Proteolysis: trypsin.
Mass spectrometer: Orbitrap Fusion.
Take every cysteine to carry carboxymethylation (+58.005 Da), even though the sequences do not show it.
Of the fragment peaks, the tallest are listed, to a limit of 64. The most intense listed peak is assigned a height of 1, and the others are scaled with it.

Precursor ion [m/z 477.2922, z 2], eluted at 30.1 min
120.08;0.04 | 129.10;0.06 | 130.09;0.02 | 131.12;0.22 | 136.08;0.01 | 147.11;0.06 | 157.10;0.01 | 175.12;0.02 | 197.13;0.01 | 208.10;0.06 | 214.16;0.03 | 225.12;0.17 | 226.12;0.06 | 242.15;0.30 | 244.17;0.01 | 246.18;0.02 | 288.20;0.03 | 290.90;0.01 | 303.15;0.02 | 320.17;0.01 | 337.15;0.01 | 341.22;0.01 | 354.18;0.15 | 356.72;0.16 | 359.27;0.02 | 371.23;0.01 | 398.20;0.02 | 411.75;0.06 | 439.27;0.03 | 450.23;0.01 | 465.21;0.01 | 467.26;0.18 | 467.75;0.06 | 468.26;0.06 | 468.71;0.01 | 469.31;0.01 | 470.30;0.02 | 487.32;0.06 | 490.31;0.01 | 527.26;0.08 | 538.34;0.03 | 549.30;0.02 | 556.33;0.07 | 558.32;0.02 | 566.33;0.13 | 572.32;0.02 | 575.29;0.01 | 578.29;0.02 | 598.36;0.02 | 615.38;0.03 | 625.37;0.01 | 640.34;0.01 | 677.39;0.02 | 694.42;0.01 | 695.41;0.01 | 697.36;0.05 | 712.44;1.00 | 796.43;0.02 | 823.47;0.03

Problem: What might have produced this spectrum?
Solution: IQPQQLVK [confident]

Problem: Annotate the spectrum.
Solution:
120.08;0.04 [?] | 129.10;0.06 [y1-H2O] | 130.09;0.02 [y1-NH3] | 131.12;0.22 [?] | 136.08;0.01 [?] | 147.11;0.06 [y1] | 157.10;0.01 [?] | 175.12;0.02 [?] | 197.13;0.01 [?] | 208.10;0.06 [?] | 214.16;0.03 [a2] | 225.12;0.17 [b2-NH3] | 226.12;0.06 [internal QP] | 242.15;0.30 [b2] | 244.17;0.01 [y4 2+] | 246.18;0.02 [y2] | 288.20;0.03 [?] | 290.90;0.01 [?] | 303.15;0.02 [?] | 320.17;0.01 [?] | 337.15;0.01 [?] | 341.22;0.01 [internal QLV] | 354.18;0.15 [internal QPQ] | 356.72;0.16 [y6 2+] | 359.27;0.02 [y3] | 371.23;0.01 [?] | 398.20;0.02 [?] | 411.75;0.06 [?] | 439.27;0.03 [a4] | 450.23;0.01 [b4-NH3] | 465.21;0.01 [?] | 467.26;0.18 [b4] | 467.75;0.06 [?] | 468.26;0.06 [?] | 468.71;0.01 [?] | 469.31;0.01 [y4-H2O] | 470.30;0.02 [y4-NH3] | 487.32;0.06 [y4] | 490.31;0.01 [?] | 527.26;0.08 [?] | 538.34;0.03 [?] | 549.30;0.02 [?] | 556.33;0.07 [?] | 558.32;0.02 [?] | 566.33;0.13 [internal PQQLV] | 572.32;0.02 [?] | 575.29;0.01 [?] | 578.29;0.02 [b5-NH3] | 598.36;0.02 [y5-NH3] | 615.38;0.03 [y5] | 625.37;0.01 [?] | 640.34;0.01 [?] | 677.39;0.02 [?] | 694.42;0.01 [?] | 695.41;0.01 [y6-NH3] | 697.36;0.05 [?] | 712.44;1.00 [y6] | 796.43;0.02 [?] | 823.47;0.03 [y7-NH3]

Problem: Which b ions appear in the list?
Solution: b2 and b4.

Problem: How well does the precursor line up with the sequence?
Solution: We calculate m/z 477.2926, so the error is -0.8 ppm.